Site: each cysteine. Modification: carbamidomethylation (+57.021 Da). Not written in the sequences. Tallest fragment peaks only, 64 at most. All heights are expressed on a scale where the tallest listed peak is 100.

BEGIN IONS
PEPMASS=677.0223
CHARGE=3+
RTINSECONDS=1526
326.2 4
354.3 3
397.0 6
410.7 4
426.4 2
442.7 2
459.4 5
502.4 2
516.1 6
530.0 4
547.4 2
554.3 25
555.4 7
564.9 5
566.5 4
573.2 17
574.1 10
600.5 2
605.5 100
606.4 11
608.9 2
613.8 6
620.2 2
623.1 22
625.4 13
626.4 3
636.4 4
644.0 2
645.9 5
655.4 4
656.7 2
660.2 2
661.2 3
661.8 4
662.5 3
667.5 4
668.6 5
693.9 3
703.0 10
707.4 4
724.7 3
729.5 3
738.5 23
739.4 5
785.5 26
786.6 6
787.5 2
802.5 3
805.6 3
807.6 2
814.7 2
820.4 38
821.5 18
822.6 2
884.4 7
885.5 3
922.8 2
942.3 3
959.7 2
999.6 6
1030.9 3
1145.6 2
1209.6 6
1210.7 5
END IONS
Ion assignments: 554.3 = y6 | 625.4 = y7 +A | 785.5 = y8 +C | 884.4 = y9 +V | 999.6 = y10 +D | 1209.6 = y12 +PL | 605.5 = y12 2+ | 661.8 = y13 2+ +I | 636.4 = b6 | 707.4 = b7 +A | 820.4 = b8 +I | 1145.6 = b11 +PLD | 573.2 = b11 2+ | 623.1 = b12 2+ +V | 703.0 = b13 2+ +C | 738.5 = b14 2+ +A | 802.5 = b8-H2O | 555.4 = y6 M+1 | 626.4 = y7 M+1 | 786.6 = y8 M+1 | 821.5 = b8 M+1 | 885.5 = y9 M+1 | 1210.7 = y12 M+1
First choice: DASKPHAIPLDVCAPPGGVK
Confidence: confident
Mods: only the fixed ones
Molecular formula: C89H145N25O27S
Monoisotopic mass: 2028.0462 Da
Precursor error: -0.6 ppm
Matched intensity: 70%
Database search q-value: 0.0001
From protein: Uncharacterized protein (Tb05.6E7.850, Q57U79)
Protein positions: 414-433

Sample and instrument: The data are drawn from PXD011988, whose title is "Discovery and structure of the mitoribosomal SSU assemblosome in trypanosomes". Sample source (organism): Trypanosoma brucei brucei TREU927. Proteins were proteolysed with trypsin. MS used: LTQ Orbitrap Elite. MS2 resolution: low (0.5 m/z tolerance).